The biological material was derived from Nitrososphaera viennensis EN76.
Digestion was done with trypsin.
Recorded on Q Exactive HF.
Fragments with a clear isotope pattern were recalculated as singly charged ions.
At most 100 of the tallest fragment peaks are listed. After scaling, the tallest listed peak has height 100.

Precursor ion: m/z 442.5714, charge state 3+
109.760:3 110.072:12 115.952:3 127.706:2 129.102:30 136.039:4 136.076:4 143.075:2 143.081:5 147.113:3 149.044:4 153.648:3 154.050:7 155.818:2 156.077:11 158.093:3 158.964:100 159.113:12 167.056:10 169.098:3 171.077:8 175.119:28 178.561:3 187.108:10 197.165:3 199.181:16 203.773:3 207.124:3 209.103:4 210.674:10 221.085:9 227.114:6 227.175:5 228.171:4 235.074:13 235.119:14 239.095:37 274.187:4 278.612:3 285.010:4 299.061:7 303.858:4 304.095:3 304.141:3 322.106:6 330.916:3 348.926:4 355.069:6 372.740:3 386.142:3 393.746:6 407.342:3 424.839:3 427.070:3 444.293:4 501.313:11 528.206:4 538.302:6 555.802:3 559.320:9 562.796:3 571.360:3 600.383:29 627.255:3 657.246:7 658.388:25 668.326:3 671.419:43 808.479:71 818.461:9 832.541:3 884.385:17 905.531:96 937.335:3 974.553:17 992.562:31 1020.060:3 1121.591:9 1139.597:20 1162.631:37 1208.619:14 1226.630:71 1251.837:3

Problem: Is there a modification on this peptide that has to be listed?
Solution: Yes. Modification(s): oxidation on M3.

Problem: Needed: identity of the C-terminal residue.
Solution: That is arginine (R).

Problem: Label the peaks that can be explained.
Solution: 110.072 imm H, 158.093 y(1)-NH3, 159.113 a(2), 169.098 b(2)-H2O, 175.119 y(1), 187.108 b(2), 207.124 int PH-CO, 209.103 int HA, 235.074 int SM[Oxidation], 235.119 int PH, 274.187 y(2), 304.095 int SM[Oxidation]S-H2O, 322.106 int SM[Oxidation]S, 501.313 y(4), 600.383 y(5), 671.419 y(6), 808.479 y(7), 905.531 y(8), 974.553 y(9)-H2O, 992.562 y(9), 1121.591 y(10)-H2O, 1139.597 y(10), 1162.631 y(11)-CH4SO, 1208.619 y(11)-H2O, 1226.630 y(11)

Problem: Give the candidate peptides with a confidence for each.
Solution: {"VSM[Oxidation]SPHAVNIVR": "confident, 99%"}

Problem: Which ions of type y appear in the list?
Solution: y1, y2, y4, y5, y6, y7, y8, y9, y10 and y11.

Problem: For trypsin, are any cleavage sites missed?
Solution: None present.

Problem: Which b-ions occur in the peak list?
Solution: b2.

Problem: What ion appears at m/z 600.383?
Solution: That's y(5) at m/z 600.383, in other words the last 5 residues (VNIVR), charge 1+.